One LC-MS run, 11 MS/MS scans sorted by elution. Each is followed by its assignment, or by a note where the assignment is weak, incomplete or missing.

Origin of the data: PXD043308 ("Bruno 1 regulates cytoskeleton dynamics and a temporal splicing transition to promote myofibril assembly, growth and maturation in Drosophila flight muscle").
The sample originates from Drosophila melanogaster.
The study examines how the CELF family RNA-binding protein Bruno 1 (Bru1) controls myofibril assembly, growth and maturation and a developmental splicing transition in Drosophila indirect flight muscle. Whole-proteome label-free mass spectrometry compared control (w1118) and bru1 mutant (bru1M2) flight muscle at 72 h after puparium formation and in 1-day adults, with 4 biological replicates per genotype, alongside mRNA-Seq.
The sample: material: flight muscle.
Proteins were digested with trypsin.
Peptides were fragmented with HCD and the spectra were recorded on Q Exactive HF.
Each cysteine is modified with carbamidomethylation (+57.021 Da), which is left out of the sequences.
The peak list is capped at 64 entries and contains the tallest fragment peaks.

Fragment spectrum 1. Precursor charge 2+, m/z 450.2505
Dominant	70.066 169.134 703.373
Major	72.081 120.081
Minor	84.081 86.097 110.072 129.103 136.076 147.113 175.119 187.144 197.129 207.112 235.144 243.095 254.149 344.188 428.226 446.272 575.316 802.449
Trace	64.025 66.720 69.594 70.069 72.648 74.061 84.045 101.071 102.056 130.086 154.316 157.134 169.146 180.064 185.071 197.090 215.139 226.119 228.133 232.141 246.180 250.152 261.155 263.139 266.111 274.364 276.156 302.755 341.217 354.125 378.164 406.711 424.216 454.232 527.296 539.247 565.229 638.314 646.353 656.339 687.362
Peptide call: unknown

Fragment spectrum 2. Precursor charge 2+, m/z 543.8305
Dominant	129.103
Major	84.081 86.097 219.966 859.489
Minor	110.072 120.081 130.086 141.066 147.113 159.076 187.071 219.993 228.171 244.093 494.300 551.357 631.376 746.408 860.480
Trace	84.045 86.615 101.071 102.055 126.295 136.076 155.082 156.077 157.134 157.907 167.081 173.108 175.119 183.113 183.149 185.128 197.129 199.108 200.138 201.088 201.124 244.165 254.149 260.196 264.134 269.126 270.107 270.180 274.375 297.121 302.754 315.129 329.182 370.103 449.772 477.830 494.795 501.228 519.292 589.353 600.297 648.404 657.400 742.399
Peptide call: unidentified

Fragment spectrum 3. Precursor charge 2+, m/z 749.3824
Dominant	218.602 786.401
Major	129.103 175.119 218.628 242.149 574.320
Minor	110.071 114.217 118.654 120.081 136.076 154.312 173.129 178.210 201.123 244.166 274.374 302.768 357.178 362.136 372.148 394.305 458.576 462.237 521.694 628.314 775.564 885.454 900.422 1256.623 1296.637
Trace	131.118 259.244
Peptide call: LQDQQVPDPTAASK
Match confidence: 90%
Calculated mass: 1496.7471 Da
Labelled peaks:
y1-H2O: 129.103
b2: 242.149
b3: 357.178
y6: 574.320
y8: 786.401
y9: 885.454
y12: 1256.623

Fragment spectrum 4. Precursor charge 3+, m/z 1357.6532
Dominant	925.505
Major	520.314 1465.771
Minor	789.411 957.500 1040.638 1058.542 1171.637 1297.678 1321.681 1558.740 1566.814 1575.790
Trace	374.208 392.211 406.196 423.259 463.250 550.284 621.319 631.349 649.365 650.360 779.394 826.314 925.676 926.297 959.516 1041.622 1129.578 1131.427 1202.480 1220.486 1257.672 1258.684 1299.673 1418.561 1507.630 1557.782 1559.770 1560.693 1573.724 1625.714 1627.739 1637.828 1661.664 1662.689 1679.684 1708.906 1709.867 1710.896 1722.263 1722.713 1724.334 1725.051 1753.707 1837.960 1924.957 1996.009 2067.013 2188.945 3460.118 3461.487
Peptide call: unidentified

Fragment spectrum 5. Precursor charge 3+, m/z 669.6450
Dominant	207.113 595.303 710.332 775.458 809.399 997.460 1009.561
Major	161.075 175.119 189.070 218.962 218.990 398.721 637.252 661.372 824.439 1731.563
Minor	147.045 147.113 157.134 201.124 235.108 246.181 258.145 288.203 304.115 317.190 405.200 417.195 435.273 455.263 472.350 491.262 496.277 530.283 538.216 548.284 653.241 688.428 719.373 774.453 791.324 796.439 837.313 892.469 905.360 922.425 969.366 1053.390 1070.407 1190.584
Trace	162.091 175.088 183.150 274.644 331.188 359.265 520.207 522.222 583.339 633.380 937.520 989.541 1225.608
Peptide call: unassigned

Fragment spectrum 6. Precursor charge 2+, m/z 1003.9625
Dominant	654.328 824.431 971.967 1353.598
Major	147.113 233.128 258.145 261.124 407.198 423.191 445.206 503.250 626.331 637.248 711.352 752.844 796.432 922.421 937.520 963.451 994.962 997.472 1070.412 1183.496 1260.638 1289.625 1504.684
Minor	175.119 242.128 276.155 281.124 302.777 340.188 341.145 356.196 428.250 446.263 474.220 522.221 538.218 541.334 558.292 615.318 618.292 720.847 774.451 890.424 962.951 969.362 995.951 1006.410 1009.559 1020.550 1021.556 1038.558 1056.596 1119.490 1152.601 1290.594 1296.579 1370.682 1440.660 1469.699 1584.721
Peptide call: no peptide assigned

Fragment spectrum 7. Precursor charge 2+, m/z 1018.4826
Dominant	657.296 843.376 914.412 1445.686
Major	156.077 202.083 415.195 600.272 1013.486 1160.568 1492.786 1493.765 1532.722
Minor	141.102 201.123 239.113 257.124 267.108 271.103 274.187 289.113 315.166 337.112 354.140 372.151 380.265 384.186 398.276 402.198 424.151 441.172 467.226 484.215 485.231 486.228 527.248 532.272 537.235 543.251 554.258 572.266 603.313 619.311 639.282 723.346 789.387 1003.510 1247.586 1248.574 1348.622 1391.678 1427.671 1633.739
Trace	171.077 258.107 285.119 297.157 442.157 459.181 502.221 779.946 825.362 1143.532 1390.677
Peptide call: unidentified

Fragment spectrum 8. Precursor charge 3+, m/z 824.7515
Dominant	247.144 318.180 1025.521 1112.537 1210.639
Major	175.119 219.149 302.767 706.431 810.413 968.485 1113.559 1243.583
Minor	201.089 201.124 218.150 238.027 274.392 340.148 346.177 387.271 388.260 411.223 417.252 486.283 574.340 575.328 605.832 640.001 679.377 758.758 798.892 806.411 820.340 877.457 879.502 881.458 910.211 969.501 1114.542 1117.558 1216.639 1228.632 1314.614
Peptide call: unassigned

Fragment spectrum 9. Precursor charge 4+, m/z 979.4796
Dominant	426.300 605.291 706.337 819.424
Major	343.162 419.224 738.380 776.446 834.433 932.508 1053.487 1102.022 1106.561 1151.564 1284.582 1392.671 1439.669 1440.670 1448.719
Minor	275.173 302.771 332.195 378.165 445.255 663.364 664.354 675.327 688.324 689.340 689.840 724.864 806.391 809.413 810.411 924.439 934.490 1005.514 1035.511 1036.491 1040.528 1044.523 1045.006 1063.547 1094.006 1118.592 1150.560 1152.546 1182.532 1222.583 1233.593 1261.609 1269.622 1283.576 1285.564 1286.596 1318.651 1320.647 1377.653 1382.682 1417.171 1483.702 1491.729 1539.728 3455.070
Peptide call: none found

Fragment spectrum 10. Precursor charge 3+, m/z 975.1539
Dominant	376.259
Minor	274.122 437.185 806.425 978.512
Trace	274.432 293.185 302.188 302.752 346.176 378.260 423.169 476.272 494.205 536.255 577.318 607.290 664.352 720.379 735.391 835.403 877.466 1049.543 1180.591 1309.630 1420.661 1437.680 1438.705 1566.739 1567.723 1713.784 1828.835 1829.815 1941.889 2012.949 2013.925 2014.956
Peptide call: no peptide assigned

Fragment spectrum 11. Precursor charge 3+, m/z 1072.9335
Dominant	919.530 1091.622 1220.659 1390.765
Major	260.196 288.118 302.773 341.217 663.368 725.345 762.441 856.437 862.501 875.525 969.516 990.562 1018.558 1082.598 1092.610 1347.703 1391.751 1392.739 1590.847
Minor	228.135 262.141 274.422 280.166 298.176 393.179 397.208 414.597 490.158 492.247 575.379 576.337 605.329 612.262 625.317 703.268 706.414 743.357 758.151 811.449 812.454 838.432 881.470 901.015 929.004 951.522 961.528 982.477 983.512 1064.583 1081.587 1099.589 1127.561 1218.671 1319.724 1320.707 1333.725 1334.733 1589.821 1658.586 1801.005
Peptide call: not identified